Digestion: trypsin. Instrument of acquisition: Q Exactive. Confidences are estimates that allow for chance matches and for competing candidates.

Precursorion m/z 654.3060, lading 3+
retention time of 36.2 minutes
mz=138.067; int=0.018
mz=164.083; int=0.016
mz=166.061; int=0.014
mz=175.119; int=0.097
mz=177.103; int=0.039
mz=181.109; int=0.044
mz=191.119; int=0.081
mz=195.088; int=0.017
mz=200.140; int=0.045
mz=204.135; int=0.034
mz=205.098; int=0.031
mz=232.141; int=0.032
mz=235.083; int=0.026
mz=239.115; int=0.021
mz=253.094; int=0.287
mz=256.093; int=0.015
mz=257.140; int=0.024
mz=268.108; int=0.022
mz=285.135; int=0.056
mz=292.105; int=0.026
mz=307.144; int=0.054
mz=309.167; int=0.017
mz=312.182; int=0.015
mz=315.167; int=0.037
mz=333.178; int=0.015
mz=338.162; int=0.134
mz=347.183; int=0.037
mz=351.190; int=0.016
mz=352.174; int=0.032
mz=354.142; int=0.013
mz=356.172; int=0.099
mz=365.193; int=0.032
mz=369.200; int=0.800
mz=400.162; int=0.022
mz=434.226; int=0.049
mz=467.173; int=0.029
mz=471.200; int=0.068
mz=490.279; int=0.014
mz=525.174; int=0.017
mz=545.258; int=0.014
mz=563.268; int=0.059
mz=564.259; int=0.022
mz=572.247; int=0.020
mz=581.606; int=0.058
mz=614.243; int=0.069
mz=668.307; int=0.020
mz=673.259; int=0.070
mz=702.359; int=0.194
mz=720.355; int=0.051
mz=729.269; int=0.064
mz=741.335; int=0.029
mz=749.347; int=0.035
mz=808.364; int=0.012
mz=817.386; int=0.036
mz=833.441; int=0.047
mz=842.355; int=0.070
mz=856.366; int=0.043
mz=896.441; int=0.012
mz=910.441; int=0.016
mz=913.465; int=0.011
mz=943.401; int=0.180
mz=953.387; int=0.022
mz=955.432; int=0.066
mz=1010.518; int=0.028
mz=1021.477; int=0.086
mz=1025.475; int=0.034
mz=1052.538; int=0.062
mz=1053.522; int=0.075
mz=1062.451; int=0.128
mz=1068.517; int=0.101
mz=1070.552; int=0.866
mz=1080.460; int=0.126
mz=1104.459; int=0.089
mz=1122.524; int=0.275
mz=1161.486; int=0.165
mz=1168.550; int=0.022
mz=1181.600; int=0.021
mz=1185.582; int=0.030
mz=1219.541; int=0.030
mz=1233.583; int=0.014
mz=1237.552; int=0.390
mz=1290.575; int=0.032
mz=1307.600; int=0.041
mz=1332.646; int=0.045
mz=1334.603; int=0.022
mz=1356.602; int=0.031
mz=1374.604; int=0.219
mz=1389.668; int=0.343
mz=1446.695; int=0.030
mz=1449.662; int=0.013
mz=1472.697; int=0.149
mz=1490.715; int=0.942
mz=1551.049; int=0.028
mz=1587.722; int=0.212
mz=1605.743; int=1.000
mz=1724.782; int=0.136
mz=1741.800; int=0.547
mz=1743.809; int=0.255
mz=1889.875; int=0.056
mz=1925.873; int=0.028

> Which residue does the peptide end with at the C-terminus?
R, that is, arginine.

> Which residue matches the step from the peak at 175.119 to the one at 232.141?
The interval measures 57.022 and matches glycine (G), residue mass 57.021.

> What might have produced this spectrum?
AFHDTGFDGYIRPDHGR
Conf.: high
Next best: none

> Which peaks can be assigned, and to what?
175.119: y1, 232.141: y2, 369.200: y3, 1070.552: y9, 1185.582: y10, 1332.646: y11, 1389.668: y12, 1490.715: y13, 1605.743: y14, 581.606: y15^3, 1889.875: y16, 356.172: b3, 471.200: b4, 572.247: b5, 351.190: y3-H2O, 352.174: y3-NH3, 563.268: y5-H2O, 564.259: y5-NH3, 720.355: y6-NH3, 833.441: y7-NH3, 1052.538: y9-H2O, 1053.522: y9-NH3, 1168.550: y10-NH3, 1472.697: y13-H2O, 1587.722: y14-H2O, 1724.782: y15-H2O, 338.162: b3-H2O, 191.119: a2, 177.103: int GF-CO, 195.088: int HG, 205.098: int GF, 253.094: int HD, 257.140: int FH-CO, 285.135: int FH, 354.142: int HDT, 400.162: int FHD, 490.279: int GYIR
Looks chimeric with: NLHTIDFC[+57.0215]C[+57.0215]K, 2+, precursor 654.30. Ions: 307.144: y2, 365.193: b3, 467.173: y3, 614.243: y4, 729.269: y5, 842.355: y6, 943.401: y7, 1080.460: y8, 1161.486: b9